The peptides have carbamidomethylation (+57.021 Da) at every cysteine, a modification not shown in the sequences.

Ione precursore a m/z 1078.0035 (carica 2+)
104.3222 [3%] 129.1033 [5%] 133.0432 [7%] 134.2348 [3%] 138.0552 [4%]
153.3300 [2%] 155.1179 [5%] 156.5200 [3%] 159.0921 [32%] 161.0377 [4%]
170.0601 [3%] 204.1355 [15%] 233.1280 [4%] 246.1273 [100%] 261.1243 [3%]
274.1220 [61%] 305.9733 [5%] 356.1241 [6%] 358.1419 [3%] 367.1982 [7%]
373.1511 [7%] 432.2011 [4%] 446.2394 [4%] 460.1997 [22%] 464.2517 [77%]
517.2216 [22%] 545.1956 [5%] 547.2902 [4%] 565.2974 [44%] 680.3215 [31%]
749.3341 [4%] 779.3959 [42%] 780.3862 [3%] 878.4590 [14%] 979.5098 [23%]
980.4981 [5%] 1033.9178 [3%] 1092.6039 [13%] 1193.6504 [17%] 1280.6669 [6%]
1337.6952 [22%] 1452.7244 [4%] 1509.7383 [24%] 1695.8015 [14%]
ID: CIWGEGDGSTLTVVDTPYGK
Probability correct: 99%
Formula: C94H143N23O33S
Error: -0.7 ppm
Intensity explained: 91%
Bonds covered: 17 of 19
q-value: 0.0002
Residues whose order the peaks leave open: C1-I2, G19-K20
Interpreted peaks: 129.1033 (y1-H2O), 133.0432 (a1), 159.0921 (imm(W)), 204.1355 (y2), 233.1280 (internal PY-CO), 246.1273 (a2), 261.1243 (internal PY), 274.1220 (b2), 367.1982 (y3), 373.1511 (internal WGE), 432.2011 (a3), 446.2394 (y4-H2O), 460.1997 (b3), 464.2517 (y4), 517.2216 (b4), 547.2902 (y5-H2O), 565.2974 (y5), 680.3215 (y6), 779.3959 (y7), 878.4590 (y8), 979.5098 (y9), 1092.6039 (y10), 1193.6504 (y11), 1280.6669 (y12), 1337.6952 (y13), 1452.7244 (y14), 1509.7383 (y15), 1695.8015 (y17)

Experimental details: The analysed material came from Clostridioides difficile 630. Sample conditions: strain: 630; material: spores; extract: total spore proteins, urea 8 M. The digesting enzyme was trypsin. How were the spectra acquired? On Q Exactive HF, using HCD.